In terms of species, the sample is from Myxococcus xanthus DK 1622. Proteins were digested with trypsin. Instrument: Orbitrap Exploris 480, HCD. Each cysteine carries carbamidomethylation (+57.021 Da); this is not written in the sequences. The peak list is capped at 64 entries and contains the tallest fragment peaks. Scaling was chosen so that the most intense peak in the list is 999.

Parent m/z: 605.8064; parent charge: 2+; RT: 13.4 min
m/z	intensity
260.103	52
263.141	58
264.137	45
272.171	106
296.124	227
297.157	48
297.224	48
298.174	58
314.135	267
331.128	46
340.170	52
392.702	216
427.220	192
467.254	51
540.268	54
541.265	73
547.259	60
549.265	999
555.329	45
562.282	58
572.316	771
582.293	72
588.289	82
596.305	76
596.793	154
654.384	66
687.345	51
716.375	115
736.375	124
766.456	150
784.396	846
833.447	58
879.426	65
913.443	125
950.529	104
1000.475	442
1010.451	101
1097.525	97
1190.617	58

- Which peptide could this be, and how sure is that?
  IPSEPDPATQR
How sure: very strong, 99%
Alternatives: -

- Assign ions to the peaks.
  * 296.12 = internal PSE-H2O
* 298.17 = b3+
* 314.14 = internal PSE
* 392.70 = y7++
* 427.22 = b4+
* 549.27 = y10++
* 572.32 = y5+
* 687.35 = y6+
* 784.40 = y7+
* 913.44 = y8+
* 1000.48 = y9+
* 1097.53 = y10+